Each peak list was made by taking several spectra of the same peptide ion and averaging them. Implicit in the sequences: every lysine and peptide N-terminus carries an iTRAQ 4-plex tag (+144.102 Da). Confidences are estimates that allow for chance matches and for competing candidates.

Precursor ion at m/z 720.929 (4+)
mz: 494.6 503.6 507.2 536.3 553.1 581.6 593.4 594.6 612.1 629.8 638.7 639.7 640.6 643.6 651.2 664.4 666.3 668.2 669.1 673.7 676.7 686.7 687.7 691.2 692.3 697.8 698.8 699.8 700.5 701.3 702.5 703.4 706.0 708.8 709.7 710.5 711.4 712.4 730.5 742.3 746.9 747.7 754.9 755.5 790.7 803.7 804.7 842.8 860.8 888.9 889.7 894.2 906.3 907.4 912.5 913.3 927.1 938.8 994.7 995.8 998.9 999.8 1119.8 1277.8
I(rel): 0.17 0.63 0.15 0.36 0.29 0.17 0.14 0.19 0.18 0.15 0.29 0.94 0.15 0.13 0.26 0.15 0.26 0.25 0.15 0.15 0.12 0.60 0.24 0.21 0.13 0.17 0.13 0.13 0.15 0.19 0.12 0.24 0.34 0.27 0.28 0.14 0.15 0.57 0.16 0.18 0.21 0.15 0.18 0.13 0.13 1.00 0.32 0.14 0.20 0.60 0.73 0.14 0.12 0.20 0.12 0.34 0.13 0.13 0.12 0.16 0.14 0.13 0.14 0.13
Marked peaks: [(730.5, "y6"), (686.7, "y11 2+"), (754.9, "y12 2+"), (803.7, "y13 2+"), (536.3, "y13 3+"), (860.8, "y14 2+"), (888.9, "y15 2+"), (938.8, "y16 2+"), (995.8, "y17 2+"), (1119.8, "y19 2+"), (643.6, "b3"), (553.1, "b7 2+"), (581.6, "b8 2+"), (638.7, "b9 2+"), (503.6, "b6 2+ or y12 3+"), (790.7, "b4 or b12 2+")]
Top hit: KIIFTNVGNPHALGQKPLTFPR, 0.99
Mods: only the fixed ones | Monoisotopic mass: 2879.6863 Da | Intensity explained: 33%

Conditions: The sample derives from Arabidopsis thaliana. Note that fragmentation was by CID. Low-resolution MS/MS; allow 0.5 m/z on fragment masses.